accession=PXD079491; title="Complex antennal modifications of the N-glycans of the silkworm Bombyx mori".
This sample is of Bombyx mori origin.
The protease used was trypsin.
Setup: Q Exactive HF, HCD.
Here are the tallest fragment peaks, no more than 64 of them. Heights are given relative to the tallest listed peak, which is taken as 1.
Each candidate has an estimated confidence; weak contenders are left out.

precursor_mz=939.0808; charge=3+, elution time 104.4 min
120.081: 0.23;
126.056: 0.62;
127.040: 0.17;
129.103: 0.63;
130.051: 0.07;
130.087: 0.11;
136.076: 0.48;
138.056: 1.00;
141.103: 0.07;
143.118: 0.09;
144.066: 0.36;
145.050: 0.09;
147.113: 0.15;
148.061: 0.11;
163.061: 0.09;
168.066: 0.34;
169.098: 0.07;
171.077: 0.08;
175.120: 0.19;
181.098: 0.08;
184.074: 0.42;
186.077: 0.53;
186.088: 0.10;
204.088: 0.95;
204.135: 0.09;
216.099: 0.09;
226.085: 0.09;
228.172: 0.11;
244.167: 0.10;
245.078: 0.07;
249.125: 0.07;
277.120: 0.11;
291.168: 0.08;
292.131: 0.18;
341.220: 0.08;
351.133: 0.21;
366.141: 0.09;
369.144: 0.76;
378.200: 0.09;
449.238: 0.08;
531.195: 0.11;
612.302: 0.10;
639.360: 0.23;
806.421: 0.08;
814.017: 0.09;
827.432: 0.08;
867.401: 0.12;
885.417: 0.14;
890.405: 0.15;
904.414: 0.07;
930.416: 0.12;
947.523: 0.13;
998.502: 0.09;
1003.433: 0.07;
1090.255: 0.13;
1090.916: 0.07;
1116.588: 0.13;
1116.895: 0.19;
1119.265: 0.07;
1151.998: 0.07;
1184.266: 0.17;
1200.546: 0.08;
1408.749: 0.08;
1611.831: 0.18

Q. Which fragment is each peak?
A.
147.113: y1
204.135: y2
291.168: y3
378.200: y4
449.238: y5
612.302: y6
827.432: y8
1200.546: y11
1151.998: y21 2+
814.017: y22 3+
277.120: b2
885.417: b8
998.502: b9
129.103: y1-H2O
130.087: y1-NH3
867.401: b8-H2O
249.125: a2
120.081: imm(F)
136.076: imm(Y)

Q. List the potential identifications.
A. FEVHADSVLEDDEEDEESKYASSGK
Confidence: confident, 99%
Other candidates: none